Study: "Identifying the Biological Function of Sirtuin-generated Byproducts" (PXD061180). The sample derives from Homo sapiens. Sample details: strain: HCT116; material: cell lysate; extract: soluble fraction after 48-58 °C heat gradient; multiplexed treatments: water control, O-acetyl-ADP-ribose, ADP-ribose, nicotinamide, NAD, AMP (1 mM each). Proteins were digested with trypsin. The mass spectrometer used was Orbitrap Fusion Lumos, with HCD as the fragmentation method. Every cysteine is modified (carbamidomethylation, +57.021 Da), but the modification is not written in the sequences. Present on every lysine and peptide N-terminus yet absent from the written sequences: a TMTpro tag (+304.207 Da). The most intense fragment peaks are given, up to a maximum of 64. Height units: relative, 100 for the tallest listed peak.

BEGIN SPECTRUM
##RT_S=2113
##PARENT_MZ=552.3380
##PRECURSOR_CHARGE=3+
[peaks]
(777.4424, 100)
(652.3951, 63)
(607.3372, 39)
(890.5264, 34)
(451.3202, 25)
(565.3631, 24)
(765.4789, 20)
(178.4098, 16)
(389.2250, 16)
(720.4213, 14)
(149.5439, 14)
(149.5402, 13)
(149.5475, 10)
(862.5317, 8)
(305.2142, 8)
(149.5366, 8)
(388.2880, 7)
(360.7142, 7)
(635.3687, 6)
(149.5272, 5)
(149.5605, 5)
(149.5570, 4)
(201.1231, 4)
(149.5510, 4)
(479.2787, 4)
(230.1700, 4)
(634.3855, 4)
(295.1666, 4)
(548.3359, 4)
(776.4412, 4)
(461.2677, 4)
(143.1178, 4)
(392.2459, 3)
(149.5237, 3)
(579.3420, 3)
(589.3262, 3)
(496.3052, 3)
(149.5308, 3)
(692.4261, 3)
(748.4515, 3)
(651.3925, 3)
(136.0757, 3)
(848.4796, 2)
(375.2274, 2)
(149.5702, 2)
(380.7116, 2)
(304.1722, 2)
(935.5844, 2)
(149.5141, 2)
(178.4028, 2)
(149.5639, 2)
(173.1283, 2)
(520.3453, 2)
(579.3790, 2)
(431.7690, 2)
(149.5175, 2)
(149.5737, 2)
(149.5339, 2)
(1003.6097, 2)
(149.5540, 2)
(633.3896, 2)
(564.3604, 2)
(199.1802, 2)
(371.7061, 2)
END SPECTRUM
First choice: SSQLGIISNK - 0.99
Cleavages seen: 9 of 9
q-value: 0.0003
Protein match: Nonsense-mediated mRNA decay factor SMG7 (SMG7, Q92540)
Residues whose order the peaks leave open: none
Fragment assignments:
451.3202	y1+
565.3631	y2+
652.3951	y3+
765.4789	y4+
935.5844	y6+
392.2459	b1+
479.2787	b2+
607.3372	b3+
720.4213	b4+
777.4424	b5+
890.5264	b6+
1003.6097	b7+
548.3359	y2-NH3+
634.3855	y3-H2O+
635.3687	y3-NH3+
748.4515	y4-NH3+
461.2677	b2-H2O+
589.3262	b3-H2O+
579.3420	a3+
692.4261	a4+
862.5317	a6+
173.1283	int. IS-CO
201.1231	int. IS
305.2142	whole tag